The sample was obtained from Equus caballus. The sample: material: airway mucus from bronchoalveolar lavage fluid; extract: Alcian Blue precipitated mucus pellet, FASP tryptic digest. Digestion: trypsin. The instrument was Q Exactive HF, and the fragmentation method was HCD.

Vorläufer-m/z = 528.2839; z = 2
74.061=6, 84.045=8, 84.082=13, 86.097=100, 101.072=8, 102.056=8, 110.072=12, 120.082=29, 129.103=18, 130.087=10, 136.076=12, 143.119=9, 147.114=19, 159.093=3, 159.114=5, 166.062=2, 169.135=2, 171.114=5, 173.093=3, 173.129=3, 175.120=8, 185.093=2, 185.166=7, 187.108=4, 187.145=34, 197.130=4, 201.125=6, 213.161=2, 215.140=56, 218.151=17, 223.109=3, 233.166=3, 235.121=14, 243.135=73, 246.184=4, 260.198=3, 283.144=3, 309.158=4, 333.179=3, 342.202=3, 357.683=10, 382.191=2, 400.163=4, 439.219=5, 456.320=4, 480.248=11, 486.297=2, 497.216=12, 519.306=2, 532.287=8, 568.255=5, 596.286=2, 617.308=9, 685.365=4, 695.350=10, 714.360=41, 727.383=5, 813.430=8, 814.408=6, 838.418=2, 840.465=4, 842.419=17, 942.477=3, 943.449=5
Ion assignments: 147.114 (y1 +K); 218.151 (y2 +A); 333.179 (y3 +D); 480.248 (y4 +F); 617.308 (y5 +H); 309.158 (y5²⁺); 714.360 (y6 +P); 357.683 (y6²⁺); 813.430 (y7 +V); 942.477 (y8 +E); 243.135 (b2 +LE); 342.202 (b3 +V); 838.418 (b7); 129.103 (y1-H2O); 130.087 (y1-NH3); 201.125 (y2-NH3); 215.140 (a2); 169.135 (VP-CO internal); 197.130 (VP internal); 235.121 (PH internal); 382.191 (PHF internal); 400.163 (HFD internal); 497.216 (PHFD internal); 568.255 (PHFDA internal); 84.045 (immonium E-H2O); 84.082 (immonium K-NH3); 86.097 (immonium L/I); 102.056 (immonium E); 110.072 (immonium H); 120.082 (immonium F)
Sequences that fit:
1) LEVPHFDAK, probability 0.99
Error: +8.0 ppm
Explained intensity: 72%
Bond coverage: 8 of 8
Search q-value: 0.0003
Neutral mass: 1054.553 Da